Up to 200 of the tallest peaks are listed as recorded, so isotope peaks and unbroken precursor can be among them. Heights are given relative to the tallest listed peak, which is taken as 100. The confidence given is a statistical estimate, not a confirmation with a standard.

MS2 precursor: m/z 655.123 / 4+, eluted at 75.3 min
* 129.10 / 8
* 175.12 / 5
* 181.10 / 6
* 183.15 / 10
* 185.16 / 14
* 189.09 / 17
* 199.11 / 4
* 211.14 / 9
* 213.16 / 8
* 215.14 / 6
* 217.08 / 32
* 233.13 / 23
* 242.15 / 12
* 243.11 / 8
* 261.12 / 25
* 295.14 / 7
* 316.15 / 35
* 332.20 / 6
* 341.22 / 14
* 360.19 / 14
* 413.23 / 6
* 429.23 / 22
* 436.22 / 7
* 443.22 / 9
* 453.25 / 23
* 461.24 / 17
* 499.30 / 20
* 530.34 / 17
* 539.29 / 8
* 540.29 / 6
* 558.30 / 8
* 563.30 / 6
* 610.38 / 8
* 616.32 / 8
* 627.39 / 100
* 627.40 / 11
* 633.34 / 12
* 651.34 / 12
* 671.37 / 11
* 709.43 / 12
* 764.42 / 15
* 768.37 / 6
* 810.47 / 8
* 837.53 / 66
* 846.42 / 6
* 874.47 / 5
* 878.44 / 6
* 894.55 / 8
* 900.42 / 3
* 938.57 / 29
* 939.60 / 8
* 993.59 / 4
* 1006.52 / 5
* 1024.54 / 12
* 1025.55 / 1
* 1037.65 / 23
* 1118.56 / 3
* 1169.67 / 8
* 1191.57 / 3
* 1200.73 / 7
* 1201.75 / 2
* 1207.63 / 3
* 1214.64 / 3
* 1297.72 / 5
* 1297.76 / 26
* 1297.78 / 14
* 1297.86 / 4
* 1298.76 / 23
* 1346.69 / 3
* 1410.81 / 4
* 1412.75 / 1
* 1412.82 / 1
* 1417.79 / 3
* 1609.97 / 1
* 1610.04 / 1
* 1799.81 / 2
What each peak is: y5 at 530.34, y6 at 627.39, y8 at 837.53, y9 at 938.57, y10 at 1037.65, y12 at 1297.76, b2 at 217.08, b3 at 316.15, b4 at 429.23, b11 at 1207.63, b5-H2O at 539.29, a2 at 189.09, int(PI-CO) at 183.15, int(PI) at 211.14, int(PY-CO) at 233.13, int(LQ) at 242.15, int(PY) at 261.12, int(VLQ) at 341.22, int(PYV) at 360.19, int(PIQN) at 453.25, int(PYVT) at 461.24, int(PIQNPT) at 651.34, int(PTLPYV) at 671.37, y12 13C at 1298.76
Assignment: SEVLQPIQNPTLPYVTPIPGGLRK - probable
Modified residues: none
Molecular formula: C120H197N31O34
Monoisotopic mass: 2616.4639 Da
Bond coverage: 10 of 23
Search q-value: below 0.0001
Source protein: Uncharacterized protein lgals4 isoform X3 (lgals4, A0A9R0BDJ3)
Residues: 2269-2292
Species: Cyprinus carpio
Measured neutral mass: 2616.463 Da

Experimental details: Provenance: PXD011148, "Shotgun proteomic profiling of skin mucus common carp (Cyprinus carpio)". Organism: Cyprinus carpio. Sample details: material: skin mucus; treatment: Ichthyophthirius multifiliis exposure by cohabitation; time: 1 day post-exposure; group: exposed 1 day. Peptides were produced with trypsin as the protease. The mass spectrometer used for acquisition was TripleTOF 5600.